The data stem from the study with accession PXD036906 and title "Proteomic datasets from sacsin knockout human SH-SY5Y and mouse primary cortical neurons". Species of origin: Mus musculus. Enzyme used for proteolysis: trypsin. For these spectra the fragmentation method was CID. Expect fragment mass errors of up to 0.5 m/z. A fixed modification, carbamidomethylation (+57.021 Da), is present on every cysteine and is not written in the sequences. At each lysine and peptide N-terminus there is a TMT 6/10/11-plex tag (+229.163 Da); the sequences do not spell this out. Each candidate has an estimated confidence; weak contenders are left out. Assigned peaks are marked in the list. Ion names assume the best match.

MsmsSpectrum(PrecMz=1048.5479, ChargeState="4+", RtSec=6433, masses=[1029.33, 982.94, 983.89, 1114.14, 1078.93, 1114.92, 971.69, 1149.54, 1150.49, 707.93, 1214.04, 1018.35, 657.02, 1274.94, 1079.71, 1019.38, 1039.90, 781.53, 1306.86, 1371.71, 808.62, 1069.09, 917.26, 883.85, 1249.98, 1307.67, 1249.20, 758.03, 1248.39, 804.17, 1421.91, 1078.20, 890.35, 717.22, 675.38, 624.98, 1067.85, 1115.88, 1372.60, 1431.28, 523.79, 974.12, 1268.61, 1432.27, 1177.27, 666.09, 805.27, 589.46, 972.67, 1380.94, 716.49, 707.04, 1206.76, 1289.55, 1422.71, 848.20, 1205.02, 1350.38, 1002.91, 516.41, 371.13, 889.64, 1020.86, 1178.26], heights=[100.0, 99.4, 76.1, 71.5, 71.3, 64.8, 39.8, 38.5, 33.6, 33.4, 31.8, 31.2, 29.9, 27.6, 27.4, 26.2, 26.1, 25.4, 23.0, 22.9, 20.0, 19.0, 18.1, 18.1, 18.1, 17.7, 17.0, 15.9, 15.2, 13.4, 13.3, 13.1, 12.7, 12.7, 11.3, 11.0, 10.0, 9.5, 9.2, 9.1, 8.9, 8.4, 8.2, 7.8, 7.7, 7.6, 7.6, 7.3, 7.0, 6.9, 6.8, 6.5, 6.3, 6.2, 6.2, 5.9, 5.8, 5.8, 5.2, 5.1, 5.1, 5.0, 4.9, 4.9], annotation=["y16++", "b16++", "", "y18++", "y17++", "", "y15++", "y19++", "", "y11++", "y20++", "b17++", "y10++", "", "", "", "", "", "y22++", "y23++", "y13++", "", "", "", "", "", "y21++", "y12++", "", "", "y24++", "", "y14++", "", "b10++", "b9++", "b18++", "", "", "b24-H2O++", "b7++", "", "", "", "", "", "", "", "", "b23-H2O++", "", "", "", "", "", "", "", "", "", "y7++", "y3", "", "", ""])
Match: INEAFIEMATTEDAQAAVDYYTTTPALVFGKPVR
Reliability: near certain
Next best: none close
Theoretical neutral mass: 4190.1651 Da; Matched intensity: 55%; Bond coverage: 19 of 33; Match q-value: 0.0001